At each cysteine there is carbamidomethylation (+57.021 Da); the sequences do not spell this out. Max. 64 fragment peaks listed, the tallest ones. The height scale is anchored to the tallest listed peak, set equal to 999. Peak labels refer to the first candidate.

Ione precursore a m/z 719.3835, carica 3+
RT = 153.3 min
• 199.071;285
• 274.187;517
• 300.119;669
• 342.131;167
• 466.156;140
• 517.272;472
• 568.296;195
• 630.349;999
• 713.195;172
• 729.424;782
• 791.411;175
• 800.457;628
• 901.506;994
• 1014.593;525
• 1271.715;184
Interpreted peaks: [(199.07, "b(2)-18"), (274.19, "y(2)"), (300.12, "b(3)-18"), (342.13, "int(PDE)"), (517.27, "y(4)"), (568.30, "int(PDELL)"), (630.35, "y(5)"), (729.42, "y(6)"), (800.46, "y(7)"), (901.51, "y(8)"), (1014.59, "y(9)"), (1271.72, "y(12)")]
Peptide candidates:
  DTTPDELLSAVLTAVLQDVR 0.90
Calculated monoisotopic mass: 2155.1372 Da
Matched intensity: 93%
Bonds covered: 8 of 19
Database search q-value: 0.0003
Observed mass: 2155.129 Da
Residues the ladder does not order: D1-L8, S9-V11, Q17-D18, V19-R20

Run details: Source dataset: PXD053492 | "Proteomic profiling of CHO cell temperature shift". Derived from Cricetulus griseus. Recorded for this sample: strain: CHO-K1 (monoclonal antibody producing); material: cells; medium: SFM-II; treatment: temperature shift to 31 °C. Proteolysis: trypsin. Instrument = Orbitrap Eclipse; fragmentation = HCD.